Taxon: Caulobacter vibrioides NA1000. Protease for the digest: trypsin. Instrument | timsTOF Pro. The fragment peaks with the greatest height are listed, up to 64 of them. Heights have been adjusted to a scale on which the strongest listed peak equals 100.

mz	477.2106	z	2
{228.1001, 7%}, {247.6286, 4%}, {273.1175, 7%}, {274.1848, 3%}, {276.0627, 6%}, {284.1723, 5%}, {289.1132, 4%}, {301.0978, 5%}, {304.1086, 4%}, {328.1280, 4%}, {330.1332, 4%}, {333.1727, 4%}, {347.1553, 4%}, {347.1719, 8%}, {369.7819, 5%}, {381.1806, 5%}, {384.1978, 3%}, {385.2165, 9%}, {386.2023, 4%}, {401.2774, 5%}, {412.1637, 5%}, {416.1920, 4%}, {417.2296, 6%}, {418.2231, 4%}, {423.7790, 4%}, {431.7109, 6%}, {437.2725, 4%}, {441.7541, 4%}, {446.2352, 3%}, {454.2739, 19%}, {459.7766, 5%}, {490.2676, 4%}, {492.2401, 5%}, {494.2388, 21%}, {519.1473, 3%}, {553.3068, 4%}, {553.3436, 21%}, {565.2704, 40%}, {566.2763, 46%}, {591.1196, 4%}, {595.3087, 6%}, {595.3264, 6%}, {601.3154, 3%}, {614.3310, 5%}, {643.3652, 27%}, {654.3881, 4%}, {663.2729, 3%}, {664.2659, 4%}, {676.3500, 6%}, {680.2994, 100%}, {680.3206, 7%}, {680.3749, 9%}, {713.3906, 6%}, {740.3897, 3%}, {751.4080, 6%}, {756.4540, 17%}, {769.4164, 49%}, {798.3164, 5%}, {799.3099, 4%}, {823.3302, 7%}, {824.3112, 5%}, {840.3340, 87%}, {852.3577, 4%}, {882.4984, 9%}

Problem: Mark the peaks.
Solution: {"347.17": "y3 +GDR", "494.24": "y4 +F", "565.27": "y5 +A", "680.30": "y6 +D", "840.33": "y7 +C(cam)", "664.27": "b6", "273.12": "y2-NH3", "663.27": "y6-NH3", "412.16": "y7-NH3^2"}

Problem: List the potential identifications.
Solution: LC(cam)DAFGDR
Chance of being right: 99%

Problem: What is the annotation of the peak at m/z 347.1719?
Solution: Peak m/z 347.1719 -> y3: the last 3 residues (GDR), charge 1+.

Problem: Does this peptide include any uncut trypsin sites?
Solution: Zero.

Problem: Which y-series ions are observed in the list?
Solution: y3, y4, y5, y6 and y7.